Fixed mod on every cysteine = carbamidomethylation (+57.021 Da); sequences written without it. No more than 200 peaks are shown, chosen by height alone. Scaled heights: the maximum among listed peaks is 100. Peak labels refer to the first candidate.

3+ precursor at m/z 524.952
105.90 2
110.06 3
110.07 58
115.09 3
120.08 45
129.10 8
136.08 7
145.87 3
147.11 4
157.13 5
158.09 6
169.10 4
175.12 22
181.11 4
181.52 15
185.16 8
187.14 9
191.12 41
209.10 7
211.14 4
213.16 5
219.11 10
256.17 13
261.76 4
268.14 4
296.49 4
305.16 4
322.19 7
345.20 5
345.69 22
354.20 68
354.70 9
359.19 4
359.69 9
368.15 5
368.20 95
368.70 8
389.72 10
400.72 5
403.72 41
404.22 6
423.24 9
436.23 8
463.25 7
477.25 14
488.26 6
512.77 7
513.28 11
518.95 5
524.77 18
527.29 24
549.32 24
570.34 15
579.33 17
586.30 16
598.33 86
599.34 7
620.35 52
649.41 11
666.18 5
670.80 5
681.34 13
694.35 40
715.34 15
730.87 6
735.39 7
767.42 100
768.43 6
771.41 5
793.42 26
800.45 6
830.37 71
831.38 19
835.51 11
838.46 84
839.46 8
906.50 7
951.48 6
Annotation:
y1	175.12
y2	322.19
y3	436.23
y4	549.32
y5	620.35
y6	767.42
y7	838.46
y8^2+	488.26
b4	527.29
b5	598.33
b6	735.39
b6^2+	368.20
b7^2+	403.72
b8^2+	477.25
b9^2+	512.77
y1-17	158.09
y2-17	305.16
b2-17	268.14
b3-17^2+	191.12
b6-18^2+	359.19
b6-17^2+	359.69
a5	570.34
p-18^3+	518.95
int. AH-28	181.11
int. AH	209.10
immonium H	110.07
immonium F	120.08
b6^2+ iso1	368.70
b7^2+ iso1	404.22
b5 iso1	599.34
y6 iso1	768.43
y7 iso1	839.46
First choice: QRLEAHAFALNFR [firm]
Modifications: none | Molecular formula: C71H109N23O18 | Explained intensity: 59% | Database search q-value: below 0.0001 | From protein: Formin FRM1 (FRM1, S8F5G6) | Neutral mass: 1571.834 Da | Stretches of unproven order: Q1-E4
Likely also present: AFDEYTFR [z=2] - b2 219.11, y3 423.24, y4 586.30, y5 715.34, y6 830.37

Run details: Sample species: Toxoplasma gondii ME49. Sample conditions: strain: ME49; extract: in-gel tryptic digest. The peptides come from proteins digested with trypsin. The peptides were measured on Orbitrap Eclipse.